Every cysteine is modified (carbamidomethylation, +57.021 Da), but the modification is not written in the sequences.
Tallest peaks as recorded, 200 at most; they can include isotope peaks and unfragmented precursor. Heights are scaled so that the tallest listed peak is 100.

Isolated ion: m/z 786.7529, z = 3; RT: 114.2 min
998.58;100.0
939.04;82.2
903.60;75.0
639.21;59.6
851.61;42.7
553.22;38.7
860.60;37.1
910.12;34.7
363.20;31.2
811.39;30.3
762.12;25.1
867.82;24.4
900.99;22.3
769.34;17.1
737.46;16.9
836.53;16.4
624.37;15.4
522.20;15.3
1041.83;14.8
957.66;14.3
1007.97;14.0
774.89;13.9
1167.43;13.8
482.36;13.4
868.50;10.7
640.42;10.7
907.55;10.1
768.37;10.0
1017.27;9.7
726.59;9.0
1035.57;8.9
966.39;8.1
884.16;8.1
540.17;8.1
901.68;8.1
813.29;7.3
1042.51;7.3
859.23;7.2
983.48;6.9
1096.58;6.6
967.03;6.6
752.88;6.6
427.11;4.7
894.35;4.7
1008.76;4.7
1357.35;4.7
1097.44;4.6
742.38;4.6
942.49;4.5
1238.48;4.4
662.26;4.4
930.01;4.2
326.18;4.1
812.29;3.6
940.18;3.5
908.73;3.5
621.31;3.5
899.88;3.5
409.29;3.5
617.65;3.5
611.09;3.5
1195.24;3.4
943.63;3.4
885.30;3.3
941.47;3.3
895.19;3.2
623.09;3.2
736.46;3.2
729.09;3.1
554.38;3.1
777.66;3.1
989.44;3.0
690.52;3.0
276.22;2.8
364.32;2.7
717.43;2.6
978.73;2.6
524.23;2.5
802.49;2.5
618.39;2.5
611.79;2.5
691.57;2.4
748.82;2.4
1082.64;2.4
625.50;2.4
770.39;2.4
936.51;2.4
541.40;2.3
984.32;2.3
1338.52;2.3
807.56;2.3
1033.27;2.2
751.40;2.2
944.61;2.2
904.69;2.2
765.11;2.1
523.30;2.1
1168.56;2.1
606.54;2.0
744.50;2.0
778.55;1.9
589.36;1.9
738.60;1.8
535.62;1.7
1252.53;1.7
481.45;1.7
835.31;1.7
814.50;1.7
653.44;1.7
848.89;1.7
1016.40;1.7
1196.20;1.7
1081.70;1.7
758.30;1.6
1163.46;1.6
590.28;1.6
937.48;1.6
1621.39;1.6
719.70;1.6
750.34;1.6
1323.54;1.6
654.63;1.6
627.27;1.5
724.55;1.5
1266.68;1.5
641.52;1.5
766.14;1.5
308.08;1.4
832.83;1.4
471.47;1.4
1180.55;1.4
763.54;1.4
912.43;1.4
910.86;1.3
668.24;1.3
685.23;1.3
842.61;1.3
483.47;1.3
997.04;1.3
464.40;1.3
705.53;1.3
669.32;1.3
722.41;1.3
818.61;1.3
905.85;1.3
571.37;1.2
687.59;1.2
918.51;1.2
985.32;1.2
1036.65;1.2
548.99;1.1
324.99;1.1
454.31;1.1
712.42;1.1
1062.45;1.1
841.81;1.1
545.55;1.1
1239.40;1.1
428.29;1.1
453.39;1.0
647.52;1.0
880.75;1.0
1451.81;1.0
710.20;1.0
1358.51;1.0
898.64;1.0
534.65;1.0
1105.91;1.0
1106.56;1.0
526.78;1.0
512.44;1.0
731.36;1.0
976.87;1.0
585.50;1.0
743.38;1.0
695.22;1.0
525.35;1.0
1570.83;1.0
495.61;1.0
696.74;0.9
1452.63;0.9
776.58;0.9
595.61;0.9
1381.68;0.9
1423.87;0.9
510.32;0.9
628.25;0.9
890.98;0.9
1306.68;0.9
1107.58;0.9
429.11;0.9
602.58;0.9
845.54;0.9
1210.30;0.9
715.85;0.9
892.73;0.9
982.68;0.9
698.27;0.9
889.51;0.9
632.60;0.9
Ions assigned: 482.36 (y4); 553.22 (y5); 624.37 (y6); 737.46 (y7); 836.53 (y8); 907.55 (y9); 978.73 (y10); 1035.57 (y11); 860.60 (y19 2+); 910.12 (y20 2+); 966.39 (y21 2+); 1017.27 (y22 2+); 326.18 (b3); 540.17 (b5); 639.21 (b6); 736.46 (b7); 807.56 (b8); 936.51 (b9); 726.59 (b16 2+); 762.12 (b17 2+); 811.39 (b18 2+); 867.82 (b19 2+); 903.60 (b20 2+); 939.04 (b21 2+); 851.61 (y19-H2O 2+); 900.99 (y20-H2O 2+); 957.66 (y21-H2O 2+); 1007.97 (y22-H2O 2+); 409.29 (b4-H2O); 522.20 (b5-H2O); 752.88 (b17-H2O 2+); 930.01 (b21-H2O 2+); 483.47 (y4 iso1); 523.30 (b5-H2O iso1); 554.38 (y5 iso1); 625.50 (y6 iso1); 738.60 (y7 iso1); 908.73 (y9 iso1); 937.48 (b9 iso1); 1036.65 (y11 iso1)
Assignment: DPITIVPAEDGSGAGAAVIAALSEK[+6.0201]
P(correct): 99%
PTMs: a heavy SILAC label on K25; Molecular formula: C96[13C]6H170N26O37; Calculated mass: 2357.2421 Da; Error: -2.2 ppm; Bond coverage: 15 of 24; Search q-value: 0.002; From protein: Hexokinase-1 (HXK1, P04806); Residues: 448-472; Taxon: Saccharomyces cerevisiae

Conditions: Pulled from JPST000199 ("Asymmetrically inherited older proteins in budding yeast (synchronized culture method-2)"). Species of origin: Saccharomyces cerevisiae. The sample: run type: fraction series; material: mother cells; time: one synchronized cell cycle from virgin G1 cells; fraction: 1. The protease used was trypsin. Acquisition instrument: LTQ Orbitrap. Fragments were measured at unit resolution, so match them within 0.5 m/z.